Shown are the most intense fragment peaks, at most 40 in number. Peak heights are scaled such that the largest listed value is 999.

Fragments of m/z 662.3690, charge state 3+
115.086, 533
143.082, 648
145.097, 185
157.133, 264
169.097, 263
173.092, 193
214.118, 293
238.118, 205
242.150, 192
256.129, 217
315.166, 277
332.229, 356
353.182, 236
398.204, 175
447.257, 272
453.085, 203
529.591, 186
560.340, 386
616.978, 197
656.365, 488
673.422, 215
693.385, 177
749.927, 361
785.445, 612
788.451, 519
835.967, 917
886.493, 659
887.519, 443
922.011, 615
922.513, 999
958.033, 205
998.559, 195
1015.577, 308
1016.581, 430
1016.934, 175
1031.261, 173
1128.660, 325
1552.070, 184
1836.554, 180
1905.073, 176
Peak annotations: 332.229 = y3 | 447.257 = y4 | 560.340 = y5 | 673.422 = y6 | 788.451 = y7 | 887.519 = y8 | 1015.577 = y9 | 1128.660 = y10 | 693.385 = y12 2+ | 749.927 = y13 2+ | 785.445 = y14 2+ | 835.967 = y15 2+ | 886.493 = y16 2+ | 922.011 = y17 2+ | 143.082 = b2 | 214.118 = b3 | 315.166 = b4 | 998.559 = y9-NH3 | 398.204 = b5-H2O | 115.086 = a2 | 656.365 = prec-H2O 3+ | 145.097 = internal AT-CO | 173.092 = internal AT | 242.150 = internal QL | 922.513 = y17 2+ isotope
Interpretation: AAATTALEQLQVDLLDGKK
Match confidence: 99%
Other contenders: nothing close
Precursor error: +0.6 ppm
Bond coverage: 14 of 18
Source protein: valine--tRNA ligase (CHLRE_12g537100v5, A0A2K3D577)
Position in protein: 112-130
Neutral mass: 1984.085 Da
Residues the ladder does not order: E8-Q9, G17-K19

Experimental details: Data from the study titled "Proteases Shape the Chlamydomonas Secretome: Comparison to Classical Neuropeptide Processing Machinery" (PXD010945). Origin (species): Chlamydomonas reinhardtii. Recorded for this sample: material: soluble secretome of mating gametes; extract: SDS-PAGE gel slice, tryptic digest. Proteins were digested with trypsin. The instrument was Orbitrap Fusion.